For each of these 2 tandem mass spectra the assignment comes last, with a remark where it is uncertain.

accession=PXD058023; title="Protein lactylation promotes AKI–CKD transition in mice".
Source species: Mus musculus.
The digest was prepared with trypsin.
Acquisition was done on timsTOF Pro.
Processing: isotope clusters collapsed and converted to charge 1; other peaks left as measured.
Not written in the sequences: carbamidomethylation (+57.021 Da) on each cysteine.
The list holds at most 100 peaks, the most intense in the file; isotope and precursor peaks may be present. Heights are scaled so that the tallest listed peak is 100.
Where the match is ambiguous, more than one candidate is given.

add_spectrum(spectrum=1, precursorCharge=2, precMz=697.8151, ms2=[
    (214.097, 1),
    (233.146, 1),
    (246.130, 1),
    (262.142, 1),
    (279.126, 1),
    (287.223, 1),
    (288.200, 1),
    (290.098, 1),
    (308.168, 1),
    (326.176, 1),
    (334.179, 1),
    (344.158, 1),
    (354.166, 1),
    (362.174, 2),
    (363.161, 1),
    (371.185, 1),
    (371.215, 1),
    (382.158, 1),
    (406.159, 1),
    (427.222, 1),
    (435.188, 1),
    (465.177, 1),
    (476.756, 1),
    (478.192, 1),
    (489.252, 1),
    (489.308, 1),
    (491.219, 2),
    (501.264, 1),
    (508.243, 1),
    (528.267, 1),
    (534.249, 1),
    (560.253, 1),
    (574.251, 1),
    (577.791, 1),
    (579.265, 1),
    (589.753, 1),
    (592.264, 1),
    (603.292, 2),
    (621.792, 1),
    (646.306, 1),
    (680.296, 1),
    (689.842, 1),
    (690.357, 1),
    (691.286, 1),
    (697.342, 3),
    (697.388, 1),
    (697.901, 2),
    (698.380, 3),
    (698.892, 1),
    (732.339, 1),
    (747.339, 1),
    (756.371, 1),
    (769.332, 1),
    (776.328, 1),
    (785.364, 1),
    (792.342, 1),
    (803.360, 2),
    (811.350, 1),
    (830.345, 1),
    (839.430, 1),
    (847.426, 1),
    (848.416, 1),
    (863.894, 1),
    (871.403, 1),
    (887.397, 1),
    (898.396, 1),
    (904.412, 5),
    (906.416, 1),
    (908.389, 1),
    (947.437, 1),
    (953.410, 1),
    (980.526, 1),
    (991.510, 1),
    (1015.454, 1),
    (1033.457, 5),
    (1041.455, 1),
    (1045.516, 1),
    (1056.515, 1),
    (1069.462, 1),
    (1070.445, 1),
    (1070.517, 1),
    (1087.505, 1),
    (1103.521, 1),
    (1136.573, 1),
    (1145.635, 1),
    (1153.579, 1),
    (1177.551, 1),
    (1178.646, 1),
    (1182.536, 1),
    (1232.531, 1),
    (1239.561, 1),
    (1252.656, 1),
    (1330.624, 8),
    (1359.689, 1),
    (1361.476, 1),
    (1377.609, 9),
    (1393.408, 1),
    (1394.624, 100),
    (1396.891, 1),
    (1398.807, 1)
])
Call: M(+15.99)K(+86.04)ETAENYLGH
Reliability: 40%
Fragment ions:
1394.624	precursor
1033.457	y9
904.412	y8
803.360	y7
362.174	b2
491.219	b3
603.292	y5
732.339	y6
489.252	y4
792.342	b6
592.264	b4
1015.454	y9-H2O
574.251	b4-H2O
334.179	a2
1239.561	b10
427.222	b3-CH4SO
1182.536	b9
1069.462	b8
785.364	y7-H2O
528.267	b4-CH4SO
887.397	y8-NH3
344.158	b2-H2O
1041.455	a8

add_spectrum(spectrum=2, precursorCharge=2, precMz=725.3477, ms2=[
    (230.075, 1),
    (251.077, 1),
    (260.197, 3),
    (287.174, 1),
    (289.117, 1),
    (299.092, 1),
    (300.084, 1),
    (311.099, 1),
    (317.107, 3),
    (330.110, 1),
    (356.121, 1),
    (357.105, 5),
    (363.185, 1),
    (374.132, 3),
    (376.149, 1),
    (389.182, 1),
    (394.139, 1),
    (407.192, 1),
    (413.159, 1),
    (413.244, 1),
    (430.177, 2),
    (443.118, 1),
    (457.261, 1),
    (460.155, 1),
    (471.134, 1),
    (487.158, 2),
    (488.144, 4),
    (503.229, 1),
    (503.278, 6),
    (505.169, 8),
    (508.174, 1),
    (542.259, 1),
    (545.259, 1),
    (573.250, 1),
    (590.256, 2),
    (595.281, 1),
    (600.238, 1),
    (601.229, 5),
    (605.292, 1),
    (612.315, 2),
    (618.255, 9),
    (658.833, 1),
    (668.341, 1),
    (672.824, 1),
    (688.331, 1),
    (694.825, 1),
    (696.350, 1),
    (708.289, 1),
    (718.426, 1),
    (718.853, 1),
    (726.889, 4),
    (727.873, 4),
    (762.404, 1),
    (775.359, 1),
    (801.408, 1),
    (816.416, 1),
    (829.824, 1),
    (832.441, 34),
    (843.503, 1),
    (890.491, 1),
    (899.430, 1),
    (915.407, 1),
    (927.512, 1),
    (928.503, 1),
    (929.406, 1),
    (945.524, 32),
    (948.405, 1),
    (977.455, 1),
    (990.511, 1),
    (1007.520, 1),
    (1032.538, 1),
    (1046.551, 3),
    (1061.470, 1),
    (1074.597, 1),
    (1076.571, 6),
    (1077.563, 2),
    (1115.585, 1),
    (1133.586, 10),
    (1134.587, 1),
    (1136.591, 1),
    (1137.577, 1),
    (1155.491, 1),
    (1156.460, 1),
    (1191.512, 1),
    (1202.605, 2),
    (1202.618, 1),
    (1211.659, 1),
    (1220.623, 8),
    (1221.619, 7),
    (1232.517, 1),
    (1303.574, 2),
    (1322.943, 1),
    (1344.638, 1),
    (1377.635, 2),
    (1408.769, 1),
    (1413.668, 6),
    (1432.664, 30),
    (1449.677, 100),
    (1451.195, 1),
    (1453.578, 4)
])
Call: DNSGMIDK(+86.04)NELK
Reliability: 90%
Precursor mass error: -0.6 ppm
Share of listed intensity explained: 44%
Bond coverage: 9 of 11
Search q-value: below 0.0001
Fragment ions:
832.441	y6
945.524	y7
1133.586	y9
618.255	b6
1220.623	y10
505.169	b5
1221.619	y10+i
1076.571	y8
503.278	y4
601.229	b6-NH3
357.105	b4-NH3
488.144	b5-NH3
374.132	b4
317.107	b3
260.197	y2
590.256	a6
487.158	b5-H2O
1202.605	y10-H2O
1303.574	b11
1134.587	y9+i
356.121	b4-H2O
600.238	b6-H2O
658.833	y11-H2O^2
929.406	b8-H2O
230.075	b2
1115.585	y9-H2O
927.512	y7-H2O
573.250	internal DK(+86.04)NE
389.182	internal SGMI
928.503	y7-NH3
1061.470	b9
289.117	a3
300.084	b3-NH3